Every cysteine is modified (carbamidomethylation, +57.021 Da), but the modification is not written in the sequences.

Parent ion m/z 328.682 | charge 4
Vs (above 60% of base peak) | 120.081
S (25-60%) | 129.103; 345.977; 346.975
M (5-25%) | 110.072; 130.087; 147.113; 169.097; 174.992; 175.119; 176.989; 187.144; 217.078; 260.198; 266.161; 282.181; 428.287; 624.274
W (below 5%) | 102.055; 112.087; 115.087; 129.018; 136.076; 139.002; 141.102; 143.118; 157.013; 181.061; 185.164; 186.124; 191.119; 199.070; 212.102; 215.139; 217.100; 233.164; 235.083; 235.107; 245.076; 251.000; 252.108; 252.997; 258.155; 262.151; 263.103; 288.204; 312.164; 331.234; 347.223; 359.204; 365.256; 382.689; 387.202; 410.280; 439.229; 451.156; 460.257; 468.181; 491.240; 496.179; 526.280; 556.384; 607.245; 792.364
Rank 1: LFDENHKPAIK
How sure: confident, 99%
Modifications: none; Formula: C60H94N16O17; Monoisotopic mass: 1310.6983 Da; Protein's organism: Vibrio cholerae; Precursor neutral mass: 1310.699 Da
Assigned peaks: imm E 102.06, imm H 110.07, imm F 120.08, y1-H2O 129.10, y1-NH3 130.09, int PA-CO 141.10, y1 147.11, int PA 169.10, a2 233.16, int FD-CO 235.11, int DE 245.08, int NH 252.11, y2 260.20, int FD 263.10, int HK 266.16, int PAI 282.18, y3 331.23, y6^2+ 347.22, y4 428.29, y8-NH3^2+ 460.26, b8^2+ 491.24, int DENH 496.18, y9^2+ 526.28, y5 556.38

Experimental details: Organism: Vibrio cholerae O1 biovar El Tor str. N16961. Digestion protease: trypsin. Measured on Orbitrap Fusion Lumos.